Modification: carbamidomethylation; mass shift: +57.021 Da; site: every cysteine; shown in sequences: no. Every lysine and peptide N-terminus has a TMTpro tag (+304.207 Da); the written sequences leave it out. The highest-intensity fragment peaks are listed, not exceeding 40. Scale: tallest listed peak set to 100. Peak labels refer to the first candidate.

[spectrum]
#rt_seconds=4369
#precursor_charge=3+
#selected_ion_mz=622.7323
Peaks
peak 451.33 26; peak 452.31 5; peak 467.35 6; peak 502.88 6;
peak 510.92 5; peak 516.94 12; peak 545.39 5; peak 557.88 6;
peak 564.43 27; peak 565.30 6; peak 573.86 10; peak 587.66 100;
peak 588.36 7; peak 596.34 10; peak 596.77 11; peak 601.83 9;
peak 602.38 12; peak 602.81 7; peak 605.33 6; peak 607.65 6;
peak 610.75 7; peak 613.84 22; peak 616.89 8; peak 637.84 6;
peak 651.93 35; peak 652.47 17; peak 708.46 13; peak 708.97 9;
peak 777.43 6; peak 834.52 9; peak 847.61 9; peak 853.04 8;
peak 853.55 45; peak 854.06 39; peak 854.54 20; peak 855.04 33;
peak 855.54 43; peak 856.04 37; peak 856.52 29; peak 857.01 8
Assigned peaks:
451.33	y(1) +K
564.43	y(2) +I
777.43	y(5) +GGV
834.52	y(6) +G
605.33	y(9)++ +LYV
516.94	b(6)++
545.39	b(7)++ +G
573.86	b(8)++ +G
602.38	b(9)++ +G
651.93	b(10)++ +V
708.46	b(11)++ +I
616.89	parent-H2O+++
452.31	y(1) isotope
565.30	y(2) isotope
Matches:
1. RPVLYVGGGVIK (prob. 0.65)
2. RPVLYVGGGVLK (prob. 0.30)
Measured neutral mass: 1865.175 Da

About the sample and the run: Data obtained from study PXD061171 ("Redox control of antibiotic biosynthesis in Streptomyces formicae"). The origin of the sample is Streptomyces formicae. Sample details: material: whole-cell biomass; medium: SFM agar; time: 5 days growth. Protease for the digest: trypsin. Recorded with CID fragmentation (instrument: Orbitrap Eclipse). Fragments were measured at unit resolution, so match them within 0.5 m/z.